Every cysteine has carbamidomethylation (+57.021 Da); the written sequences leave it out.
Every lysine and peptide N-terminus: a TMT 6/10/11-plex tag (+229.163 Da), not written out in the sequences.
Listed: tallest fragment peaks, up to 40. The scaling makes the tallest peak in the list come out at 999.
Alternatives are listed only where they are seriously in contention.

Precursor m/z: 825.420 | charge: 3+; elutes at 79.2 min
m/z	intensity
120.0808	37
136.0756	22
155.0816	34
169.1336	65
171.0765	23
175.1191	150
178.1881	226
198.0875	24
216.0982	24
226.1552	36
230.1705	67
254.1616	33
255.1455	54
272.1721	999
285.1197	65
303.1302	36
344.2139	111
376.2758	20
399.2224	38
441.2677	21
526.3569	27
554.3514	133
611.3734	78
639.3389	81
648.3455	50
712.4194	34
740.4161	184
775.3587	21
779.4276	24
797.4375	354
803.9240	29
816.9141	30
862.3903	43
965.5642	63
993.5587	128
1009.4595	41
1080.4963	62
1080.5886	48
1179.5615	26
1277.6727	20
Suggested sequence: NPLGEGPVSNTVAFSTESADPR, 0.99
Mods: only the fixed ones
Molecular formula: C103[13C]4H169N28[15N]O38
Bonds covered: 15 of 21
Source protein: Target of Nesh-SH3 (ABI3BP, Q7Z7G0)
Protein positions: 908-929
Organism: Homo sapiens
Residues whose order the peaks leave open: P7-V8, N10-T11, T16-D20
Interpreted peaks: 120.08 = immonium F, 155.08 = GP internal, 175.12 = y1, 198.09 = NT-H2O internal, 216.10 = NT internal, 230.17 = whole tag, 254.16 = y2-H2O, 255.15 = y2-NH3, 272.17 = y2, 285.12 = SNT-H2O internal, 303.13 = SNT internal, 344.21 = b1, 441.27 = b2, 526.36 = a3, 554.35 = b3, 611.37 = b4, 712.42 = a5, 740.42 = b5, 775.36 = y7, 779.43 = b6-H2O, 797.44 = b6, 862.39 = y8, 965.56 = a8, 993.56 = b8, 1009.46 = y9, 1080.50 = y10, 1080.59 = b9, 1179.56 = y11, 1277.67 = b11-H2O

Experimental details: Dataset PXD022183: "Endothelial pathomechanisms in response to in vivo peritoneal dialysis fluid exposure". The sample comes from Homo sapiens. The peptides result from digestion with trypsin. The mass spectrometer used was Q Exactive, with HCD as the fragmentation method.